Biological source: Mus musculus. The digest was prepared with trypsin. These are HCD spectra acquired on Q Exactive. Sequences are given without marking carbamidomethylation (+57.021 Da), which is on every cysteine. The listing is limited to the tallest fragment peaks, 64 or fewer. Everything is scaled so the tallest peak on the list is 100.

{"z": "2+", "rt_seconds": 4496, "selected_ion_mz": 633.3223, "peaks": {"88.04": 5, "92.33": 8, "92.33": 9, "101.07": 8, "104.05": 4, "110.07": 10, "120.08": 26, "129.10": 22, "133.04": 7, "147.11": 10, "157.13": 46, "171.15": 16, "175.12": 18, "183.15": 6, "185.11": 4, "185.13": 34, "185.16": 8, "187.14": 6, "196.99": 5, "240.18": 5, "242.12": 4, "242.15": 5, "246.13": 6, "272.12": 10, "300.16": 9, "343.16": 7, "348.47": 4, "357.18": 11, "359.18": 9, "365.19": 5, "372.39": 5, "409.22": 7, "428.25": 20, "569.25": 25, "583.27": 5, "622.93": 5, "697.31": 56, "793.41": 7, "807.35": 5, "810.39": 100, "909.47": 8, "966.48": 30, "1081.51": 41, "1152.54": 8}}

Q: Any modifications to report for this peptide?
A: None.

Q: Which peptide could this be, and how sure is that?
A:
- LADGVIQCSFR, almost certain, 99%

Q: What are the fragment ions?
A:
y6	810.39
y5	697.31
a2	157.13
y9	1081.51
b2	185.13
y8	966.48
immonium F	120.08
y4	569.25
y1	175.12
b4	357.18
int. DGV	272.12
b3	300.16
y7	909.47
y10	1152.54
immonium Q	101.07
y3	409.22
immonium C(cam)	133.04
int. ADGV	343.16
int. IQ	242.15
immonium D	88.04

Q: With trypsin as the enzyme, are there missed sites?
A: There are none.

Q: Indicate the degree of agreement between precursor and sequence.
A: The error is +5.2 ppm, given a calculated m/z of 633.3190.

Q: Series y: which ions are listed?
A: y1, y3, y4, y5, y6, y7, y8, y9 and y10.

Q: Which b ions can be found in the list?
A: b2, b3 and b4.